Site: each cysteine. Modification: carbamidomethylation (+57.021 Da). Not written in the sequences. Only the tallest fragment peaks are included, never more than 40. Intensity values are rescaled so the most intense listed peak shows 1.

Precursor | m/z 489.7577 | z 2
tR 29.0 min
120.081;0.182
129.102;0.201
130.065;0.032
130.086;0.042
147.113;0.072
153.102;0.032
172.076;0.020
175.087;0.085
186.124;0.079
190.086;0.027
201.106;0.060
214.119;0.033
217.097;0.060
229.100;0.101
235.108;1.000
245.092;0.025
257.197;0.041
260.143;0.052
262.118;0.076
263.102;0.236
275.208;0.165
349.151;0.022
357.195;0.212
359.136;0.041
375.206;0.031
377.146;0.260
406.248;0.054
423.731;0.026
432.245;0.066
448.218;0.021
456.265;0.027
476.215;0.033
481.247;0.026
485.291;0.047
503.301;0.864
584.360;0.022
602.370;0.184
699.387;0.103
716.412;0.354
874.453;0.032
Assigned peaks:
m/z 235.11: a2
m/z 503.30: y4
m/z 716.41: y6
m/z 377.15: b3
m/z 263.10: b2
m/z 357.20: internal PMK
m/z 129.10: y1-H2O
m/z 602.37: y5
m/z 120.08: F immonium
m/z 275.21: y2
m/z 699.39: y6-NH3
m/z 229.10: internal PM
m/z 186.12: internal NV-CO
m/z 262.12: internal FN
m/z 147.11: y1
m/z 432.25: y7 2+
m/z 201.11: internal PM-CO
m/z 406.25: y3
m/z 260.14: internal MK
m/z 485.29: y4-H2O
m/z 130.09: y1-NH3
m/z 257.20: y2-H2O
m/z 359.14: b3-H2O
m/z 214.12: internal NV
m/z 476.22: b4
m/z 456.27: internal VPMK
m/z 423.73: y7-NH3 2+
m/z 481.25: parent-NH3 2+
m/z 245.09: b2-H2O
m/z 349.15: a3
m/z 448.22: a4
Possible identities:
  DFNVPMKK	high
Calculated monoisotopic mass: 977.5004 Da
Matched intensity: 93%
Bonds covered: 7 of 7
Protein: Phosphoglycerate kinase 2 (PGK2, P07205)
Organism: Homo sapiens
Observed mass: 977.501 Da

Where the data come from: The sample analysed here came from Homo sapiens. MS2 fragmentation method: HCD.